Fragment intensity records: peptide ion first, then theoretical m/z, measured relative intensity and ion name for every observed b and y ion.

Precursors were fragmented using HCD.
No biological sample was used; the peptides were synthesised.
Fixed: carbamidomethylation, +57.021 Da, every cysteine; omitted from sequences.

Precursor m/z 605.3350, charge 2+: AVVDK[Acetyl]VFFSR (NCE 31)
171.113	52	b2
175.119	5	y1
262.151	13	y2
270.181	9	b3
385.208	31	b4
409.219	23	y3
413.235	9	y6 2+
470.748	5	y7 2+
520.282	9	y8 2+
555.314	8	b5
556.288	66	y4
569.816	1	y9 2+
654.382	2	b6
655.356	55	y5
825.462	40	y6
940.489	100	y7
1039.557	91	y8

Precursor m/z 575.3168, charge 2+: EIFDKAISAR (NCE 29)
175.119	4	y1
243.134	38	b2
323.206	10	y6 2+
333.188	4	y3
380.719	11	y7 2+
390.202	2	b3
446.272	4	y4
454.253	75	y8 2+
505.229	6	b4
510.795	10	y9 2+
517.309	6	y5
645.404	50	y6
760.431	60	y7
904.477	9	b8
907.500	100	y8

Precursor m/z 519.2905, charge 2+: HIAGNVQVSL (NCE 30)
110.071	4	immonium H
132.102	18	y1
219.134	69	y2
247.130	1	b5 2+
251.150	11	b2
296.664	43	b6 2+
318.202	6	y3
322.187	4	b3
360.693	19	b7 2+
379.209	4	b4
410.227	7	b8 2+
453.743	8	b9 2+
493.252	78	b5
592.320	48	b6
720.379	100	b7
819.447	34	b8
906.479	5	b9

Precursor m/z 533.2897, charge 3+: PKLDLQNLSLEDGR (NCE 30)
175.119	2	y1
226.155	8	b2
232.140	31	y2
284.179	2	b5 2+
295.151	3	y5 2+
338.667	1	y6 2+
339.239	2	b3
347.167	15	y3
348.208	3	b6 2+
405.229	10	b7 2+
454.266	8	b4
461.771	4	b8 2+
476.210	38	y4
505.287	3	b9 2+
567.350	5	b5
589.294	47	y5
676.326	100	y6
695.409	9	b6
789.410	10	y7
809.452	22	b7
903.453	9	y8
922.536	3	b8
1009.568	2	b9

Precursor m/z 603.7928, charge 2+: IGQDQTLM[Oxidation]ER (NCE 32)
171.113	16	b2
175.119	28	y1
299.171	19	b3
304.162	22	y2
414.198	16	b4
451.197	42	y3
518.740	4	y8 2+
547.251	8	y9 2+
564.281	53	y4
665.329	79	y5
793.387	48	y6
908.414	100	y7
1036.473	8	y8
1093.494	63	y9

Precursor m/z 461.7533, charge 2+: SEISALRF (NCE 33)
166.086	19	y1
217.082	58	b2
322.187	4	y2
330.166	2	b3
435.271	7	y3
506.309	19	y4
593.341	100	y5
706.425	70	y6
757.420	2	b7
835.467	2	y7

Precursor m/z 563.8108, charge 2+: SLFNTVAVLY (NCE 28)
182.081	100	y1
201.123	11	b2
295.165	60	y2
348.192	4	b3
394.234	3	y3
662.351	5	b6
733.388	20	b7
832.456	19	b8
945.540	4	b9

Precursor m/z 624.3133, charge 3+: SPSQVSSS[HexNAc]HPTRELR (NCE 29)
175.119	6	y1
185.092	28	b2
272.124	3	b3
288.203	22	y2
386.227	3	y6 2+
400.183	17	b4
499.251	10	b5
599.812	7	y8 2+
643.328	15	y9 2+
686.844	100	y10 2+
736.379	70	y11 2+
800.408	41	y12 2+
843.924	95	y13 2+
848.910	4	b14 2+